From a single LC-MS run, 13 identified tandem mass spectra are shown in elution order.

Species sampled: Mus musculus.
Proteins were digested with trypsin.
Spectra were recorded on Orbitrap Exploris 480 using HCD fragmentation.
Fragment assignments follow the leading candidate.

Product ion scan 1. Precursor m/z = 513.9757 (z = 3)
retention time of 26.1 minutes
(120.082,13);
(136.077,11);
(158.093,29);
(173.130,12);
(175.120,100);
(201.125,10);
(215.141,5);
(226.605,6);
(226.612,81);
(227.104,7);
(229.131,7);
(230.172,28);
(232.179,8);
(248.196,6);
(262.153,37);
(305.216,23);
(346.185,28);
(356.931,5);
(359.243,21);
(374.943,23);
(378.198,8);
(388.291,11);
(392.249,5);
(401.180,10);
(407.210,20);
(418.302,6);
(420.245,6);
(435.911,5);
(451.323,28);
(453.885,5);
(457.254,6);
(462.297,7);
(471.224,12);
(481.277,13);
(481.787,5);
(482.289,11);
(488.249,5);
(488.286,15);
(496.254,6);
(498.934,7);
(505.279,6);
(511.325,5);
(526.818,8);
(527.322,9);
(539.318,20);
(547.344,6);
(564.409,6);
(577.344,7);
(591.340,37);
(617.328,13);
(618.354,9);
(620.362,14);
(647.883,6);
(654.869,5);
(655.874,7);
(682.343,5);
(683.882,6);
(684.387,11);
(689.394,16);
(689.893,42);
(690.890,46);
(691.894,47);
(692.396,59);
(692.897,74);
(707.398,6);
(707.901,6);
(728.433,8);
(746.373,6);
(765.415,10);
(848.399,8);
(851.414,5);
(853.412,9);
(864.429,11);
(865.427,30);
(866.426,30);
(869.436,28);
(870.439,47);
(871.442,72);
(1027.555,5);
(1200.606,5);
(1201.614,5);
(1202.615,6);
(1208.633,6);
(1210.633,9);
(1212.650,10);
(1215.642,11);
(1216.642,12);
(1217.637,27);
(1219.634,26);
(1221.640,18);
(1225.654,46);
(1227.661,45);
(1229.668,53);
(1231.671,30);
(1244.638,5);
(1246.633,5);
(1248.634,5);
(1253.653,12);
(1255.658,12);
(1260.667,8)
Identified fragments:
- y1, 175.120
- y3, 359.243
- y4, 488.286
- y5, 617.328
- y6, 746.373
- b3²⁺, 462.297
- b4²⁺, 526.818
- b5²⁺, 591.340
- b6²⁺, 647.883
- y1-NH3, 158.093
- y2-NH3, 229.131
- intact tag, 305.216
- b4²⁺ 13C, 527.322
Candidate sequences:
1. (tmtpro)-GK(tmtpro)EEEIAR - probable, 90%

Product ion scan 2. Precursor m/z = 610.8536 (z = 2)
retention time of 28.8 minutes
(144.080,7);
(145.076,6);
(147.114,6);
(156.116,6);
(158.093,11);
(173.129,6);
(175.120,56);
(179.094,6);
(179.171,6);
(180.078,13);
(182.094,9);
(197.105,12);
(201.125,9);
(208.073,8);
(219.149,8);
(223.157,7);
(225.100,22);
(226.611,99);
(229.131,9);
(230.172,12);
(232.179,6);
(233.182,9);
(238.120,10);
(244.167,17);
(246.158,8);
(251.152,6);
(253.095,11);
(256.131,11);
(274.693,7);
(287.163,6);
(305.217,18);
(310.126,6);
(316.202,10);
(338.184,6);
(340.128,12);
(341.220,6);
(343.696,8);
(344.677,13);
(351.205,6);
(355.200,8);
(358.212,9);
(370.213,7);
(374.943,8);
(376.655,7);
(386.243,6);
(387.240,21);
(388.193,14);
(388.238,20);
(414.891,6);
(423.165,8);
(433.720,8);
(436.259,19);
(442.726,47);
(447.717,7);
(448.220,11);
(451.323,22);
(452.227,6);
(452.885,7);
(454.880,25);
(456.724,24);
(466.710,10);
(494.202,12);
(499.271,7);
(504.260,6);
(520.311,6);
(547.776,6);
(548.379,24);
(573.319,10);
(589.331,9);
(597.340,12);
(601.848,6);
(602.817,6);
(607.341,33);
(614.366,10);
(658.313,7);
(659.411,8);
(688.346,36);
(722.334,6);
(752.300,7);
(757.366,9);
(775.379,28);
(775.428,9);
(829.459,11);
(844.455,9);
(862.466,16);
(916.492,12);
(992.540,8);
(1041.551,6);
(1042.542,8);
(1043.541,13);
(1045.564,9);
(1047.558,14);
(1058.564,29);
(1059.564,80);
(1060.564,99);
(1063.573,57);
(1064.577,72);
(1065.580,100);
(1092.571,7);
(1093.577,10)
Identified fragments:
- y1, 175.120
- y2, 246.158
- y6, 614.366
- y7²⁺, 351.205
- y9, 829.459
- b3, 520.311
- b4, 607.341
- b6, 775.428
- b7, 862.466
- y1-NH3, 158.093
- y2-NH3, 229.131
- y6-NH3, 597.340
- b4-H2O, 589.331
- b7-H2O, 844.455
- precursor-H2O²⁺, 601.848
- intact tag, 305.217
Candidate sequences:
1. (tmtpro)-SGASPASLAR - probable, 90%

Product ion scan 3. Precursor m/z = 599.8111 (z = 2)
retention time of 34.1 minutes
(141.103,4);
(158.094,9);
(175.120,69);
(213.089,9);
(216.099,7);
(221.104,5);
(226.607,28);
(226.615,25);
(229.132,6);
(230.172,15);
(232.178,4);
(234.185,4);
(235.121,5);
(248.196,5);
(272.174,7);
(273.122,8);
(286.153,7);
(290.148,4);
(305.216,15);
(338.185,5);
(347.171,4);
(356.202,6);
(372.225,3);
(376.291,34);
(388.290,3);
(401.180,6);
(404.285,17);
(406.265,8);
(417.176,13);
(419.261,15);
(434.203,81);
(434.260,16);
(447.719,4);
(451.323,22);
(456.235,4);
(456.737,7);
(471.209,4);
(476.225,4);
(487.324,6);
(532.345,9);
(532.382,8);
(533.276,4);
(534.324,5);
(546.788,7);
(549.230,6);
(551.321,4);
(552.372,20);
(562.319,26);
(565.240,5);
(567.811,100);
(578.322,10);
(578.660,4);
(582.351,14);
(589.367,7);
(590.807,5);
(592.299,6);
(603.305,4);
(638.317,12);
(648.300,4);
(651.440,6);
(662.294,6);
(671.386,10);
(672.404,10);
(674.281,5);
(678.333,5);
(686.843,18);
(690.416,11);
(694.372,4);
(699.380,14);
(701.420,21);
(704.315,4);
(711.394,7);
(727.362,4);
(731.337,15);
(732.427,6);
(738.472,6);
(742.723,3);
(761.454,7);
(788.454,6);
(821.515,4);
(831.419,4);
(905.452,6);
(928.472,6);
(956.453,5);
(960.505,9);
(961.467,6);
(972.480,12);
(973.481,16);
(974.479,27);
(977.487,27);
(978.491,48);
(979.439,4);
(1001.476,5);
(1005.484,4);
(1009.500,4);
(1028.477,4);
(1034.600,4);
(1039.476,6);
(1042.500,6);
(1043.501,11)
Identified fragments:
- y1, 175.120
- y2, 290.148
- y3, 347.171
- y4, 434.203
- y5, 549.230
- y6, 648.300
- b1, 404.285
- b2, 551.321
- y1-NH3, 158.094
- y2-NH3, 273.122
- y4-NH3, 417.176
- y7-CH4SO, 731.337
- b2-CH4SO, 487.324
- b4-CH4SO, 701.420
- b5-CH4SO, 788.454
- b7-CH4SO, 960.505
- a1, 376.291
- precursor-CH4SO²⁺, 567.811
- precursor-H2O²⁺, 590.807
- intact tag, 305.216
Candidate sequences:
1. (tmtpro)-VM(ox)VDSGDR - confident, 99%

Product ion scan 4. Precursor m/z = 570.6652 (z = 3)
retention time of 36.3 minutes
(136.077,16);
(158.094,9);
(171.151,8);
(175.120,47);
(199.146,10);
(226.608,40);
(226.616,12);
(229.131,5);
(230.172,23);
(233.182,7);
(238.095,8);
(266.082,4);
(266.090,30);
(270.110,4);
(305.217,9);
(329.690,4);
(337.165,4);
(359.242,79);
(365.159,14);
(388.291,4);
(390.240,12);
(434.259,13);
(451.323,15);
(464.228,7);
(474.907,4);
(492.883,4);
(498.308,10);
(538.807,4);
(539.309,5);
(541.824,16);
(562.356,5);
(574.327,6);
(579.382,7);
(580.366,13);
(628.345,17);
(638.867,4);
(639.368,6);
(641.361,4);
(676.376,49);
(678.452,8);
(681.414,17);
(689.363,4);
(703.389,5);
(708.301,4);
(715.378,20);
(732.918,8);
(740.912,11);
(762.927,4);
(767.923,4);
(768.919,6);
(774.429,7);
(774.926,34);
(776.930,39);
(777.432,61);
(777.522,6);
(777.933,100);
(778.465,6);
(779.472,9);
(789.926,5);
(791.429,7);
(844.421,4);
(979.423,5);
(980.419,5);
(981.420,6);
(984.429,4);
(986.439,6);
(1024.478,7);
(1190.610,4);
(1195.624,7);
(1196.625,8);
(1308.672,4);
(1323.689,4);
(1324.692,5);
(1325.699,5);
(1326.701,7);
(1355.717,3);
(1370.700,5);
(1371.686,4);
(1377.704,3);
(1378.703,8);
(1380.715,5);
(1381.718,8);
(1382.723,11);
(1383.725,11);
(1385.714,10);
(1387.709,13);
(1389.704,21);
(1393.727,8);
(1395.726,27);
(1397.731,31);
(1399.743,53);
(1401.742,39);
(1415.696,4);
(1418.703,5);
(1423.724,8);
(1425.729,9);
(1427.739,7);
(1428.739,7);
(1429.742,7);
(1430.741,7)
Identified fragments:
- y1, 175.120
- y3, 359.242
- y6, 628.345
- y7, 715.378
- y8, 844.421
- y9²⁺, 638.867
- b1, 434.259
- b3²⁺, 498.308
- b4²⁺, 541.824
- b7²⁺, 676.376
- b8²⁺, 732.918
- y1-NH3, 158.094
- y2-NH3, 229.131
- internal-PGD, 270.110
- intact tag, 305.217
Candidate sequences:
1. (tmtpro)-EK(tmtpro)ESPGDLAR - confident, 99%

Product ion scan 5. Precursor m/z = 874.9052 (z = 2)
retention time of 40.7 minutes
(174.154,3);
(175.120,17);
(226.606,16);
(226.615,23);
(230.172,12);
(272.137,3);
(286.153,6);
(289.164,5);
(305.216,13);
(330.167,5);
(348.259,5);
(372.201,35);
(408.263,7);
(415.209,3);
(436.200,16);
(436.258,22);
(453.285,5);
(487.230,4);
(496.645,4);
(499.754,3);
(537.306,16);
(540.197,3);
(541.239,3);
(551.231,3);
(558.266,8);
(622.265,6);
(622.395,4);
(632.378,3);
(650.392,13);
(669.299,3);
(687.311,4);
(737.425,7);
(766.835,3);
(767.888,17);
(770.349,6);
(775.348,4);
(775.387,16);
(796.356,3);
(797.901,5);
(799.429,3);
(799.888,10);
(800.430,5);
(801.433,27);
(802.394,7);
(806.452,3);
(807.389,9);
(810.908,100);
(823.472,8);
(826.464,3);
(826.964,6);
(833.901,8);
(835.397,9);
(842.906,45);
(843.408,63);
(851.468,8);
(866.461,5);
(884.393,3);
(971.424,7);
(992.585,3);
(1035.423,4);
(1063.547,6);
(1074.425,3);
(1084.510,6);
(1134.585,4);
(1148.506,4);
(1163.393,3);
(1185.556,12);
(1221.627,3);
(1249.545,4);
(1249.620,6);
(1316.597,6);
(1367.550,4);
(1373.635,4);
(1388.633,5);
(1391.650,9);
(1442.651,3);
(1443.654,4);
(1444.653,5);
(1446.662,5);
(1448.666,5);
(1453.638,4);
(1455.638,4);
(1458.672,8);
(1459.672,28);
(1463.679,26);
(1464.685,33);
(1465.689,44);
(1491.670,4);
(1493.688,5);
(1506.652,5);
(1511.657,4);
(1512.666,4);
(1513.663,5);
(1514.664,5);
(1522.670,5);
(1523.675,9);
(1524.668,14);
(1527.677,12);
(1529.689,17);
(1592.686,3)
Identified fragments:
- y1, 175.120
- y2, 289.164
- y3, 436.200
- y4, 551.231
- y5, 622.265
- b1, 436.258
- b2, 537.306
- b3, 650.392
- b4, 737.425
- b5, 851.468
- y2-NH3, 272.137
- y3-CH4SO, 372.201
- y4-CH4SO, 487.230
- y5-CH4SO, 558.266
- y6-CH4SO, 687.311
- y9-CH4SO, 1035.423
- y10-CH4SO, 1148.506
- b3-H2O, 632.378
- b7-CH4SO, 1063.547
- b8-CH4SO, 1134.585
- b9-CH4SO, 1249.620
- b10-H2O, 1442.651
- a1, 408.263
- a3, 622.395
- a5, 823.472
- precursor-CH4SO²⁺, 842.906
- intact tag, 305.216
- precursor-CH4SO²⁺ 13C, 843.408
- b10-H2O 13C, 1443.654
- b10-H2O 13C2, 1444.653
Candidate sequences:
1. (tmtpro)-MTISNM(ox)EADM(ox)NR - probable, 90%

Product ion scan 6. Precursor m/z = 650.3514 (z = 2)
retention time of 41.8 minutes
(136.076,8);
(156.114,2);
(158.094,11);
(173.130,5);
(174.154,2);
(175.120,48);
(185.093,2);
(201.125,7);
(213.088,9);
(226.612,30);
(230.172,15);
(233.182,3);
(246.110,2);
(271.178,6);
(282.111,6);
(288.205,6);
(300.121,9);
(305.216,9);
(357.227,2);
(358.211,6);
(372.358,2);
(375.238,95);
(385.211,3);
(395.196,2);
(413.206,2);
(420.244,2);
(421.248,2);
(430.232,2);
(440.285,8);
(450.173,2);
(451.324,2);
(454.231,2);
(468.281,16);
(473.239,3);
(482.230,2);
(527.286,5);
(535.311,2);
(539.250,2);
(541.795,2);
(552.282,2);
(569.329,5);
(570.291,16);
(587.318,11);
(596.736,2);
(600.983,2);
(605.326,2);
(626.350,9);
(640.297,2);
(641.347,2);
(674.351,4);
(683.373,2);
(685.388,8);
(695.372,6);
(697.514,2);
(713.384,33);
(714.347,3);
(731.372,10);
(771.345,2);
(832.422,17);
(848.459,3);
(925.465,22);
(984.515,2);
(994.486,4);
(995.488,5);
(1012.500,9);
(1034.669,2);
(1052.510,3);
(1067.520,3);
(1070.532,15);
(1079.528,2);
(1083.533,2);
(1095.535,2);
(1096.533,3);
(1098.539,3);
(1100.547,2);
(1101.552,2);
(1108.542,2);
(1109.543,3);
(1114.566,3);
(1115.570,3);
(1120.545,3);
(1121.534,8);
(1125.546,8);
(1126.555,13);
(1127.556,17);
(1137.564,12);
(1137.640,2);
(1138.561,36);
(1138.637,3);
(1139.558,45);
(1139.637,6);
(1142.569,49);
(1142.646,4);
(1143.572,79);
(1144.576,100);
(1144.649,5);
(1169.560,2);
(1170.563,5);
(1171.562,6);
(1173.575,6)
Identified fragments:
- y1, 175.120
- y2, 288.205
- y3, 375.238
- y5, 587.318
- y6, 674.351
- y7, 731.372
- y8, 832.422
- b1, 468.281
- b2, 569.329
- b3, 626.350
- b4, 713.384
- b6, 925.465
- b7, 1012.500
- y1-NH3, 158.094
- y2-NH3, 271.178
- y3-H2O, 357.227
- y3-NH3, 358.211
- y4-NH3, 473.239
- y5-NH3, 570.291
- y7-NH3, 714.347
- b4-H2O, 695.372
- b7-H2O, 994.486
- a1, 440.285
- a4, 685.388
- precursor-H2O²⁺, 641.347
- internal-TGS, 246.110
- internal-SPD-H2O, 282.111
- internal-SPD, 300.121
- internal-PDSL, 413.206
- imm(Y), 136.076
- intact tag, 305.216
Candidate sequences:
1. (tmtpro)-YTGSPDSLR - confident, 99%

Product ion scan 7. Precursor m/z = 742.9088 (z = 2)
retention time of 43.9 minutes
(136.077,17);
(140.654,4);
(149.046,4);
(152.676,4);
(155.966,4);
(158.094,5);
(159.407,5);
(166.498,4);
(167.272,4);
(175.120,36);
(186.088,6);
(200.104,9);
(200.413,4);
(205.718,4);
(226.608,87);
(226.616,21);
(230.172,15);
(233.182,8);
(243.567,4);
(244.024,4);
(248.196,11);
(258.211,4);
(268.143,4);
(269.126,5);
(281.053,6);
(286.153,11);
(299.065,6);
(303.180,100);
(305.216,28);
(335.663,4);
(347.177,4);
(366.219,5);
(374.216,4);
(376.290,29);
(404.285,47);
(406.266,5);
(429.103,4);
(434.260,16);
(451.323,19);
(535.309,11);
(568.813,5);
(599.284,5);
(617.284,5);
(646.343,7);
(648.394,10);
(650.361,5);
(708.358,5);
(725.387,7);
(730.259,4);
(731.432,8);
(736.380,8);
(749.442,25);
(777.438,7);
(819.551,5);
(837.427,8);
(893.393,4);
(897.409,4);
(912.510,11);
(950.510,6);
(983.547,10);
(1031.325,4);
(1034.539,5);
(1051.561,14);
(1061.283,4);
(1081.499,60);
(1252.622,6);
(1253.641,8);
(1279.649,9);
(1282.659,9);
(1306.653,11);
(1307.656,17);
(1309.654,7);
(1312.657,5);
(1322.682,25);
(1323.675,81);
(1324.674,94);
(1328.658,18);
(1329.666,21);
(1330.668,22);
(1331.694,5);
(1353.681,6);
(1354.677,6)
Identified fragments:
- y1, 175.120
- y2, 303.180
- y3, 374.216
- y6, 736.380
- y7, 837.427
- y8, 950.510
- y9, 1051.561
- b1, 434.260
- b2, 535.309
- b3, 648.394
- b4, 749.442
- b5, 912.510
- b6, 983.547
- y1-NH3, 158.094
- y2-NH3, 286.153
- y9-NH3, 1034.539
- b4-H2O, 731.432
- a1, 406.266
- imm(Y), 136.077
- intact tag, 305.216
Candidate sequences:
1. (tmtpro)-ETLTYAQAQR - confident, 99%

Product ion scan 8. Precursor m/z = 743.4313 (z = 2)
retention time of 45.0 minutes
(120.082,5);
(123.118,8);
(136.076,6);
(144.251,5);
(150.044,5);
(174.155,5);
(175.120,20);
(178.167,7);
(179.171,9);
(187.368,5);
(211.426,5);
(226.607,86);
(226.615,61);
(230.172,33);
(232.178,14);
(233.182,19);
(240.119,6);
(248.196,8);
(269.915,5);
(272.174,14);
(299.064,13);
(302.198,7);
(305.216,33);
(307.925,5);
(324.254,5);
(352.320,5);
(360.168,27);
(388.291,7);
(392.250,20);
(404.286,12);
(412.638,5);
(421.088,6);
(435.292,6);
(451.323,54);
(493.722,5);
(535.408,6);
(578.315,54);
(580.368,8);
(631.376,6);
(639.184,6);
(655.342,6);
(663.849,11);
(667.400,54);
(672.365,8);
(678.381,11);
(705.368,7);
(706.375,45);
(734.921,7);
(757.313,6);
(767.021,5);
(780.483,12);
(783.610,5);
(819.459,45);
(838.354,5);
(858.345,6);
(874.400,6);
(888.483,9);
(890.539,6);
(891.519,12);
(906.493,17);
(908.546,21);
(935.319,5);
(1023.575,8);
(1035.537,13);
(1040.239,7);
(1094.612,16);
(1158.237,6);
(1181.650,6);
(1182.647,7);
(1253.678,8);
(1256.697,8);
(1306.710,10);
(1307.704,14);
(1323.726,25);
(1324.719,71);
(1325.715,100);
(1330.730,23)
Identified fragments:
- y1, 451.323
- y2, 580.368
- y3, 667.400
- y4, 780.483
- y5, 908.546
- y6, 1023.575
- y7, 1094.612
- b1, 392.250
- b3, 578.315
- b4, 706.375
- b5, 819.459
- b6, 906.493
- b7, 1035.537
- y5-H2O, 890.539
- y5-NH3, 891.519
- b6-H2O, 888.483
- a2, 435.292
- a4, 678.381
- precursor-NH3²⁺, 734.921
- intact tag, 305.216
Candidate sequences:
1. (tmtpro)-SADQLSEK(tmtpro) - confident, 99%

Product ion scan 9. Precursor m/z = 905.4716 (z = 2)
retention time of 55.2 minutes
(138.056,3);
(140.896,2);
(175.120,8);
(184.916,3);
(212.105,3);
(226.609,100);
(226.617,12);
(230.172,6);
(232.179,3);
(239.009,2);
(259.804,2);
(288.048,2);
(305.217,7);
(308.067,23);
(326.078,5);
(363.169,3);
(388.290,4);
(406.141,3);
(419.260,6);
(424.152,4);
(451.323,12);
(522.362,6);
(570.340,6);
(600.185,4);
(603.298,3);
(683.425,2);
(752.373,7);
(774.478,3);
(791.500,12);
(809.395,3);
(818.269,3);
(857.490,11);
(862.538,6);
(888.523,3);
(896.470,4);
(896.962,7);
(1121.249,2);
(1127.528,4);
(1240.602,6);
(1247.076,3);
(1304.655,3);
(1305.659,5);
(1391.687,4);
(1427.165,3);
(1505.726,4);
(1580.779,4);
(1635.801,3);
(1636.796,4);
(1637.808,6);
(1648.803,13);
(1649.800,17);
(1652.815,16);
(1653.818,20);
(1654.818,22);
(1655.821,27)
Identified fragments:
- y1, 175.120
- y5, 570.340
- y6, 683.425
- y8, 857.490
- y13, 1304.655
- y14, 1391.687
- b1, 419.260
- b9, 1127.528
- b10, 1240.602
- precursor-H2O²⁺, 896.470
- precursor-NH3²⁺, 896.962
- intact tag, 305.217
- y13 13C, 1305.659
Candidate sequences:
1. (tmtpro)-NSSGSSESSLPNLAR - probable, 90%

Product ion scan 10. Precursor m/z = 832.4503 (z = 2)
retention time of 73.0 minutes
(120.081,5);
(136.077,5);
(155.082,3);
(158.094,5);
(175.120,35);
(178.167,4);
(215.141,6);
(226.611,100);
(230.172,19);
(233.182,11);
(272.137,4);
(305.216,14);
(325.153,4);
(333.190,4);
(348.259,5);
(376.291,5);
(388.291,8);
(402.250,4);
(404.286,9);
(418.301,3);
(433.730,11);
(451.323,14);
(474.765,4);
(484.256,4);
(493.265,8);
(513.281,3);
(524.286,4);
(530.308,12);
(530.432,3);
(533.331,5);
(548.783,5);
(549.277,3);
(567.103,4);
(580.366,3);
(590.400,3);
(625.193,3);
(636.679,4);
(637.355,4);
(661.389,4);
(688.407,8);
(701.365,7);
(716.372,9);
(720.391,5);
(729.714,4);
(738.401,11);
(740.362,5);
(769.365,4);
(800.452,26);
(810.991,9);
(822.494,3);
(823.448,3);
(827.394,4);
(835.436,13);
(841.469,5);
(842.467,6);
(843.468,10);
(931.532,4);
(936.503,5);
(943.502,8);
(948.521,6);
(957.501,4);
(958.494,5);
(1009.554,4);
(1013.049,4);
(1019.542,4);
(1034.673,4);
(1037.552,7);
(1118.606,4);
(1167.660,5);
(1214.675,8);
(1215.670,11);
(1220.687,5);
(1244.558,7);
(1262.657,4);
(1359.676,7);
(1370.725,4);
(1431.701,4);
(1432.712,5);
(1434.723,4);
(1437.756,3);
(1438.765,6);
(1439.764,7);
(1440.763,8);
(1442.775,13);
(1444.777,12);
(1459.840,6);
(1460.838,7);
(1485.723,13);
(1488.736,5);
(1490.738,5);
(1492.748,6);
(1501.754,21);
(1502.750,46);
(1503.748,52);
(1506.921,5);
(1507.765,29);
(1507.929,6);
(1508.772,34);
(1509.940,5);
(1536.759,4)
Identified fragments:
- y1, 175.120
- y3, 402.250
- y4, 530.308
- y6, 716.372
- y8, 943.502
- y9²⁺, 688.407
- b4, 835.436
- b5, 948.521
- b5²⁺, 474.765
- b8, 1262.657
- y1-NH3, 158.094
- y2-NH3, 272.137
- y4-NH3, 513.281
- precursor-H2O²⁺, 823.448
- intact tag, 305.216
Candidate sequences:
1. (ac)-MDK(tmtpro)NIGEQLNR - probable, 90%

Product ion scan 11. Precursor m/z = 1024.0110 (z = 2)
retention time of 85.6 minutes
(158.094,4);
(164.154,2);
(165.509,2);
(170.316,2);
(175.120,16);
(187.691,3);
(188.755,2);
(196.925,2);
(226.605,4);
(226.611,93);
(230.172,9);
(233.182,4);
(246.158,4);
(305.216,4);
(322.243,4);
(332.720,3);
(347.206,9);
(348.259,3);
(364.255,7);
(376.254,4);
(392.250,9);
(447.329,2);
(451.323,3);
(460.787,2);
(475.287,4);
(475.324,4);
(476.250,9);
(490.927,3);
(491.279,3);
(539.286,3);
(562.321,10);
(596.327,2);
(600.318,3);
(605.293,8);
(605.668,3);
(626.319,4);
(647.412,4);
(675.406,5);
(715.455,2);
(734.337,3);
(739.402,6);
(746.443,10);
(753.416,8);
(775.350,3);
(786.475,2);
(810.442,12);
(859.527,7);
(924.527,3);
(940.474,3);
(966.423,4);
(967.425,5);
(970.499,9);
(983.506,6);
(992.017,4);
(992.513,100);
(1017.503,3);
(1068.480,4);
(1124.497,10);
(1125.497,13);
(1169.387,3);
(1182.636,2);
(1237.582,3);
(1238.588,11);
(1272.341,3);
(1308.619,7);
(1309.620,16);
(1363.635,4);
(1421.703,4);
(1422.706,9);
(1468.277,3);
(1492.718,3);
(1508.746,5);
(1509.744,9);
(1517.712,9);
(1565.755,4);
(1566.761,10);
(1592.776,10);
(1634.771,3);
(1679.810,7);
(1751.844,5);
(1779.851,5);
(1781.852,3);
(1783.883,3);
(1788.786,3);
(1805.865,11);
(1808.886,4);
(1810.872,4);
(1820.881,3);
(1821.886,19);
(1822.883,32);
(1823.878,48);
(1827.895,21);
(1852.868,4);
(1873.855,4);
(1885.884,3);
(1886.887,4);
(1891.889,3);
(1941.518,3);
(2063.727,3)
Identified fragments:
- y1, 175.120
- y2, 246.158
- y3, 347.206
- y4, 476.250
- y5, 605.293
- y6, 734.337
- y8, 966.423
- y10, 1124.497
- y11, 1237.582
- y12, 1308.619
- y13, 1421.703
- y14, 1508.746
- b1, 392.250
- b2, 539.286
- b3, 626.319
- b4, 739.402
- b5, 810.442
- y1-NH3, 158.094
- b2-CH4SO, 475.287
- b3-CH4SO, 562.321
- b4-CH4SO, 675.406
- b5-CH4SO, 746.443
- b6-CH4SO, 859.527
- a1, 364.255
- precursor-CH4SO²⁺, 992.017
- intact tag, 305.216
- y8 13C, 967.425
- y10 13C, 1125.497
Candidate sequences:
1. (tmtpro)-SM(ox)SLALGTMTEEETAR - confident, 99%

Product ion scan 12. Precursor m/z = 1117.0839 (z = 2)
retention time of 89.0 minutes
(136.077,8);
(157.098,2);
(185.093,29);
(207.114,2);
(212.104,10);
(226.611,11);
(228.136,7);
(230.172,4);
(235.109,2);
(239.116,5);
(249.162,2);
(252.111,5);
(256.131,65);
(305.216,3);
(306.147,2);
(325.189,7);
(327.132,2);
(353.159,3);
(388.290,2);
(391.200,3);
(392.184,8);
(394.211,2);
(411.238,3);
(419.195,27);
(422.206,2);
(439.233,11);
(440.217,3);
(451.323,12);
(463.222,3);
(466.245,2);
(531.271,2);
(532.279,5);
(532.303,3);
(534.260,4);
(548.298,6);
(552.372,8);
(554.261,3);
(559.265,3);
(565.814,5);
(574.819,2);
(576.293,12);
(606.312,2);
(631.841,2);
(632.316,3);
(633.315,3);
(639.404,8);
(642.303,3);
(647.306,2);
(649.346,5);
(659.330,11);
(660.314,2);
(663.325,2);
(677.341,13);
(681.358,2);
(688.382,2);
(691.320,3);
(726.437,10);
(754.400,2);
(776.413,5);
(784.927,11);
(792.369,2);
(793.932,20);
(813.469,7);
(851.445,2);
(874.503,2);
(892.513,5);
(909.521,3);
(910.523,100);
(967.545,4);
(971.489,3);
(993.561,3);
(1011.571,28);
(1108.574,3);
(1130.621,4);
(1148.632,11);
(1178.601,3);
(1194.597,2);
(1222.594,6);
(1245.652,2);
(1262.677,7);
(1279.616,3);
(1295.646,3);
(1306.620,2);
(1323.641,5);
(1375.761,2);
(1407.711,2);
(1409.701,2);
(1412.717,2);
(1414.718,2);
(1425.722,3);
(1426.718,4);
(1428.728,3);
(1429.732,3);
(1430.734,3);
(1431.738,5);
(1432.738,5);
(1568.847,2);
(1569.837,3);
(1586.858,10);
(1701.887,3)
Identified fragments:
- y1, 451.323
- y2, 552.372
- y3, 639.404
- y4, 726.437
- y5, 813.469
- y6, 910.523
- y7, 1011.571
- y8, 1148.632
- y9, 1262.677
- y9²⁺, 631.841
- y10, 1375.761
- y10²⁺, 688.382
- y12, 1586.858
- y12²⁺, 793.932
- y13, 1701.887
- y13²⁺, 851.445
- b2, 185.093
- b3, 256.131
- b4, 419.195
- b5, 532.279
- b6, 647.306
- b9, 971.489
- b11, 1222.594
- b12, 1323.641
- y6-H2O, 892.513
- y7-H2O, 993.561
- y8-H2O, 1130.621
- y9-NH3, 1245.652
- y12-H2O, 1568.847
- y12-NH3, 1569.837
- y12-H2O²⁺, 784.927
- b12-NH3, 1306.620
- a2, 157.098
- a3, 228.136
- a4, 391.200
- a11, 1194.597
- a12, 1295.646
- precursor-NH3²⁺, 1108.574
- internal-AY-CO, 207.114
- internal-PN, 212.104
- internal-AY, 235.109
- internal-HT, 239.116
- internal-NH, 252.111
- internal-AAY, 306.147
- internal-PNL, 325.189
- internal-DPN, 327.132
- internal-NHT, 353.159
- internal-YLD, 392.184
- internal-PNLN, 439.233
- internal-LDPN, 440.217
- internal-AYLD, 463.222
- internal-LNHT, 466.245
- internal-PNLNH, 576.293
- internal-PNLNHT, 677.341
- imm(Y), 136.077
- intact tag, 305.216
Candidate sequences:
1. (ac)-AAAYLDPNLNHTPSSSTK(tmtpro) - confident, 99%

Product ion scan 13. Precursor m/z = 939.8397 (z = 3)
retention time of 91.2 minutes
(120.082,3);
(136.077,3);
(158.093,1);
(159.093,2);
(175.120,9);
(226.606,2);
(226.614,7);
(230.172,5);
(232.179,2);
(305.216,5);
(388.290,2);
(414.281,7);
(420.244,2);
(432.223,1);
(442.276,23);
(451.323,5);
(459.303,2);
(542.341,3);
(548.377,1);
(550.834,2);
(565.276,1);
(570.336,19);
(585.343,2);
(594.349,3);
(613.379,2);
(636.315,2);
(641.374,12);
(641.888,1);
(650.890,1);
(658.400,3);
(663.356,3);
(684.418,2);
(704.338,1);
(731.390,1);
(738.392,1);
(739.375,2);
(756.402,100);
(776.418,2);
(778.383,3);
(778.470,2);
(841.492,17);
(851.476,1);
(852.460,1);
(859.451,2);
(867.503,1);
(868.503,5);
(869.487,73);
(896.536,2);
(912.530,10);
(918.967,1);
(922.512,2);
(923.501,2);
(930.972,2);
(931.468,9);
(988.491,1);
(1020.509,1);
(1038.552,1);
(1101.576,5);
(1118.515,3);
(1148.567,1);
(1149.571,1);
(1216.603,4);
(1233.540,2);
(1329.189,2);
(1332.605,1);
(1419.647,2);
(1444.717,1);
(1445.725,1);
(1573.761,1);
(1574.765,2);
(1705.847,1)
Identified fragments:
- y1, 451.323
- y4, 778.470
- b1, 420.244
- b5, 776.418
- b7, 1038.552
- imm(Y), 136.077
- intact tag, 305.216
Candidate sequences:
1. (tmtpro)-DLGADYVLTEEELRMPETK(tmtpro) - probable, 90%